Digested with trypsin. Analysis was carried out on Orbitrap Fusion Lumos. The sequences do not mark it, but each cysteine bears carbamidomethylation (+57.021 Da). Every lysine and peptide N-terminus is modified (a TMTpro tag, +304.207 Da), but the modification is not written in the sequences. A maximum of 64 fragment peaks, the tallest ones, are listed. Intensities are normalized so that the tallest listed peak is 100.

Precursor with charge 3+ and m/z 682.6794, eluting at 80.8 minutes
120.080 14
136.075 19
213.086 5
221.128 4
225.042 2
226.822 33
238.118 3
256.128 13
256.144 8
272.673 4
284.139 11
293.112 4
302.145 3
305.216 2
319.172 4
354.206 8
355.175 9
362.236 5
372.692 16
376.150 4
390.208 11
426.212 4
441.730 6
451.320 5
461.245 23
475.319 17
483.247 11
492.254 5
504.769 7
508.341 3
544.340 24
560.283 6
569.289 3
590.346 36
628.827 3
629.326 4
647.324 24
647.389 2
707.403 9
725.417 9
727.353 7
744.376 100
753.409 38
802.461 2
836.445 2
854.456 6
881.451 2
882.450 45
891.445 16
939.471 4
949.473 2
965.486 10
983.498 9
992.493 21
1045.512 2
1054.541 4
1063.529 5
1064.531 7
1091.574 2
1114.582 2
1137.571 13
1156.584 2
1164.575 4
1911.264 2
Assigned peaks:
- y3, 319.172
- y4, 390.208
- y5, 461.245
- y6, 647.324
- y7, 744.376
- y7(2+), 372.692
- y8, 891.445
- y9, 992.493
- y10, 1063.529
- y11, 1164.575
- b1, 362.236
- b2, 475.319
- b3, 590.346
- b4, 753.409
- b5, 882.450
- b6, 983.498
- b7, 1054.541
- y3-NH3, 302.145
- y7-NH3, 727.353
- y10-H2O, 1045.512
- b6-H2O, 965.486
- b8-H2O, 1137.571
- a4, 725.417
- a5, 854.456
- int PW-CO, 256.144
- int PW, 284.139
- int YE, 293.112
- int PWA, 355.175
- int PWAA, 426.212
- imm. F, 120.080
- imm. Y, 136.075
- whole tag, 305.216
What it could be:
* GIS[Formyl]YETATFPWAASGR (85%)
Mass error: -0.7 ppm
Precursor neutral mass: 2045.016 Da
Residues whose order the peaks leave open: S14-R16